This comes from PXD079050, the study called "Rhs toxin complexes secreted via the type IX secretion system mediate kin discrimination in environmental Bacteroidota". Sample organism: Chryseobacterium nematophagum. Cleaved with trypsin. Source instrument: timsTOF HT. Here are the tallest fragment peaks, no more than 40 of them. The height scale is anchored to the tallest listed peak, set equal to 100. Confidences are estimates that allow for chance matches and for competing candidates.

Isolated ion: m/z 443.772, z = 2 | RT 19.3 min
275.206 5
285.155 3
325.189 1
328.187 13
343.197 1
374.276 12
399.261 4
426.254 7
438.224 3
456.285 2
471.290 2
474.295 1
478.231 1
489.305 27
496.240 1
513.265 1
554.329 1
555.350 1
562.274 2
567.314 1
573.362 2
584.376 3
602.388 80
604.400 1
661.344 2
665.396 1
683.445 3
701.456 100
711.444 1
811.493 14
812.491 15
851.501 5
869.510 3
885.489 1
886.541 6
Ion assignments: 701.46: y6, 602.39: y5, 489.31: y4, 812.49: y7-NH3, 328.19: internal VLD, 374.28: y3, 886.54: precursor, 275.21: y2, 683.45: y6-H2O, 584.38: y5-H2O, 285.16: b3, 471.29: y4-H2O, 456.29: internal LDVK, 513.27: b5, 496.24: b5-NH3, 343.20: internal DVK
Candidate: GQVLDVKK (99%)
Elemental formula: C39H71N11O12
Calculated mass: 885.5284 Da
Intensity explained: 83%
Bond coverage: 5 of 7
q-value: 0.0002
Precursor neutral mass: 885.529 Da
Order not fixed by the main ion series: G1-Q2